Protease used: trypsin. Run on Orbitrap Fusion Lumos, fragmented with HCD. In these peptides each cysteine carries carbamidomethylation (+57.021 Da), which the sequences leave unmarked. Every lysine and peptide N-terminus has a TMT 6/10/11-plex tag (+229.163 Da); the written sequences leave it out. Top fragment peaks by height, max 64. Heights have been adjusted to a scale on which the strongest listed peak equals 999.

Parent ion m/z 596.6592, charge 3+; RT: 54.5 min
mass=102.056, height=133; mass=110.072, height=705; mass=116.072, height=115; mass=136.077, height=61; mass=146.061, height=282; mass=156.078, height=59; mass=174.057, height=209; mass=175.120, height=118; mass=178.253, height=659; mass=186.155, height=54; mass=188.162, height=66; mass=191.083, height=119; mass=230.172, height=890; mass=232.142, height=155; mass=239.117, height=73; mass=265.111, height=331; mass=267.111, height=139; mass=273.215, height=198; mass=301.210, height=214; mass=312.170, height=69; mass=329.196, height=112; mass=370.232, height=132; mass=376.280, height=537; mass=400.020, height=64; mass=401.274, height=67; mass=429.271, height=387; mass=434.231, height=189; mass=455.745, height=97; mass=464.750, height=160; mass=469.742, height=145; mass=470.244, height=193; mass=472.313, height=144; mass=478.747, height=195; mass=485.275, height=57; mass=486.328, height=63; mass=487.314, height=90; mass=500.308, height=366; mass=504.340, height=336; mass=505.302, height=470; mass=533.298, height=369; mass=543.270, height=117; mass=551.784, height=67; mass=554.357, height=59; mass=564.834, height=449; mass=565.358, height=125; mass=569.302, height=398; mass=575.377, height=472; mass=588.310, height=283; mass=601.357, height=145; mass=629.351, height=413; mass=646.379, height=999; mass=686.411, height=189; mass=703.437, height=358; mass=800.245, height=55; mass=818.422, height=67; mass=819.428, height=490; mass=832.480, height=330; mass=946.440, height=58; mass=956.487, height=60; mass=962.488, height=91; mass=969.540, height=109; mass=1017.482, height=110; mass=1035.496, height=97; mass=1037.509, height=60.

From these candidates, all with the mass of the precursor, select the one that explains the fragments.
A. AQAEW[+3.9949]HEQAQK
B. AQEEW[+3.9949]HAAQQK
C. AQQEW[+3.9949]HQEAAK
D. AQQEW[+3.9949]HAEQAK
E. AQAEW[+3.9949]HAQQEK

Final answer: A, AQAEW[+3.9949]HEQAQK. Matched b and y ions: 15 for A, 6 for B, 3 for C, 4 for D and 11 for E.

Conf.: very likely, 90%
Assigned peaks: 376.280 y1 | 504.340 y2 | 575.377 y3 | 703.437 y4 | 832.480 y5 | 969.540 y6 | 485.275 y6 2+ | 301.210 b1 | 429.271 b2 | 500.308 b3 | 629.351 b4 | 819.428 b5 | 956.487 b6 | 478.747 b6 2+ | 543.270 b7 2+ | 486.328 y2-H2O | 487.314 y2-NH3 | 686.411 y4-NH3 | 469.742 b6-H2O 2+ | 273.215 a1 | 401.274 a2 | 472.313 a3 | 601.357 a4 | 239.117 internal HE-CO | 267.111 internal HE | 102.056 immonium E | 110.072 immonium H | 230.172 cleaved tag